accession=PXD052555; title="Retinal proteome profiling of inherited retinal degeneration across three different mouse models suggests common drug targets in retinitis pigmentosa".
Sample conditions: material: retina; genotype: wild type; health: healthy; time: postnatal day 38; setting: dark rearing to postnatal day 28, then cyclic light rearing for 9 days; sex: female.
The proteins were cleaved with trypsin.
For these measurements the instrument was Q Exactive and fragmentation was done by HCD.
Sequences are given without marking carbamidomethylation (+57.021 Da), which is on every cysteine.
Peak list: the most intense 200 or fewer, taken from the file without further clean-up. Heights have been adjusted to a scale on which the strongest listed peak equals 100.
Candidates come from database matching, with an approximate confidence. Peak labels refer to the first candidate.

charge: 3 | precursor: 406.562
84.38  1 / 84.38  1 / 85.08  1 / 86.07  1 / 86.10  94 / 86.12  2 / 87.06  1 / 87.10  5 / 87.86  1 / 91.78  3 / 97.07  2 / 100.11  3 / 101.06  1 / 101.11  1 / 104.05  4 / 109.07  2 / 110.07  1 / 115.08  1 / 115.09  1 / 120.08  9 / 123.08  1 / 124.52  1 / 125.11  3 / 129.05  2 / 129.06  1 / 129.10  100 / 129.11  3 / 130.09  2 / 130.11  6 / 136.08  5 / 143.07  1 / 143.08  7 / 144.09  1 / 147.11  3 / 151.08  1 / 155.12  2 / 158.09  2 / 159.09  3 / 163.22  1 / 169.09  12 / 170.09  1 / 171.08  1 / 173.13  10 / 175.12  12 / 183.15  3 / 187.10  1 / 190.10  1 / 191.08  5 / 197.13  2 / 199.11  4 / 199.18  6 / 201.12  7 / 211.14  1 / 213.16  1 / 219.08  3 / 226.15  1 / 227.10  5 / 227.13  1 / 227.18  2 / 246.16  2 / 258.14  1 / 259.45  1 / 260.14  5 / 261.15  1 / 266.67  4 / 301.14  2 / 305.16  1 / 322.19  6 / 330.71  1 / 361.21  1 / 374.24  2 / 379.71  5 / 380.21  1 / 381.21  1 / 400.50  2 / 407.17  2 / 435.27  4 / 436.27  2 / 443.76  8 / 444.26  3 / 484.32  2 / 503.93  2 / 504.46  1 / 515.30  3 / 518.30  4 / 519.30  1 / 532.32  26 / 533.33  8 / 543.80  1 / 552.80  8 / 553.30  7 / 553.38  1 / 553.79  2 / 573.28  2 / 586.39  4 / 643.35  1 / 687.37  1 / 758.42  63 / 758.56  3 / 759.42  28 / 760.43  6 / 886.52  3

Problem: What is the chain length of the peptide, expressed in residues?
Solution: 10 residues.

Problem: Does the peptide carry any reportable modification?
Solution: No, there is none to report.

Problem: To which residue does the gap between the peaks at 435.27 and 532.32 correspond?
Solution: Observed difference: 97.05. Matching residue: proline (P). Residue mass: 97.05.

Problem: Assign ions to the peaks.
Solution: y1 +R 175.12, y2 +F 322.19, y3 +L 435.27, y4 +P 532.32, y4^2 266.67, y6 +PE 758.42, y6^2 379.71, y7 +K 886.52, y7^2 443.76, y9^2 +SM 552.80, b2 +LS 201.12, y1-17 158.09, y2-17 305.16, y4-17 515.30, y5-18 643.35, a2 173.13, int. PL-28 183.15, int. SM-28 191.08, int. PE-28 199.11, int. PL 211.14, int. SM 219.08, int. PE 227.10, int. MK 260.14, imm L/I 86.10, imm K 101.11, imm M 104.05, imm F 120.08, imm R 129.11, imm L/I 13C 87.10, y6^2 13C 380.21, y7^2 13C 444.26, y4 13C 533.33, y9^2 13C 553.30, y6 13C 759.42, y6 13C2 760.43

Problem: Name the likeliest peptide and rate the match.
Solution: LSMKPEPLFR (prob. 99%)